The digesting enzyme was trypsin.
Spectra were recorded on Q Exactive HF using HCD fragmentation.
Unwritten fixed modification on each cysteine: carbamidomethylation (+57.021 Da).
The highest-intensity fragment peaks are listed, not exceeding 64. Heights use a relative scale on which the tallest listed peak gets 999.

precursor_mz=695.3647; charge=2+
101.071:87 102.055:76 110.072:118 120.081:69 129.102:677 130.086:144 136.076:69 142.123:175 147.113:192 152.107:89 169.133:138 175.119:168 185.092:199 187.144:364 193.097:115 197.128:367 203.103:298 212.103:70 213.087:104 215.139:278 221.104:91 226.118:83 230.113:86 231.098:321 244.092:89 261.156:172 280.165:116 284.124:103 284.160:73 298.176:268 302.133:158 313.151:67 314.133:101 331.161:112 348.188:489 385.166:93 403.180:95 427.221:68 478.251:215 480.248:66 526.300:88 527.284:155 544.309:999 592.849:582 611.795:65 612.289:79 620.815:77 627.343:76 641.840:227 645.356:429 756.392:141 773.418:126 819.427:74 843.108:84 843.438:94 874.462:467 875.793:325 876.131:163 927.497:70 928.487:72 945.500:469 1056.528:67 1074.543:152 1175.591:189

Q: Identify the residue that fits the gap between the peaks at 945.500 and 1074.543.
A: The match is glutamate (E): gap 129.043, residue mass 129.043.

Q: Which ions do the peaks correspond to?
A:
ion	m/z
immonium Q	101.071
immonium E	102.055
y1-H2O	129.102
y1-NH3	130.086
y1	147.113
internal TT-H2O	185.092
a2	187.144
b2-H2O	197.128
internal TT	203.103
internal TQ-H2O	212.103
internal TE-H2O	213.087
b2	215.139
internal TQ	230.113
internal TE	231.098
y2	261.156
internal TEA-H2O	284.124
internal PVS	284.160
b3-H2O	298.176
internal TEA	302.133
y3-NH3	331.161
y3	348.188
internal TTEA	403.180
b4-H2O	427.221
y5-H2O	526.300
y5-NH3	527.284
y5	544.309
y6-H2O	627.343
y6	645.356
y7-NH3	756.392
y7	773.418
y8	874.462
y9-H2O	927.497
y9	945.500
y10-H2O	1056.528
y10	1074.543
y11	1175.591

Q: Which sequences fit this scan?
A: LTTEATQTPVSNK - 0.99

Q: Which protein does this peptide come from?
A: Nucleolar and spindle-associated protein 1 (NUSAP1, Q9BXS6), residues 342 to 354.

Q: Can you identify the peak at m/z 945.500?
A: m/z 945.500, ion y9, the last 9 residues (ATQTPVSNK), charge 1+.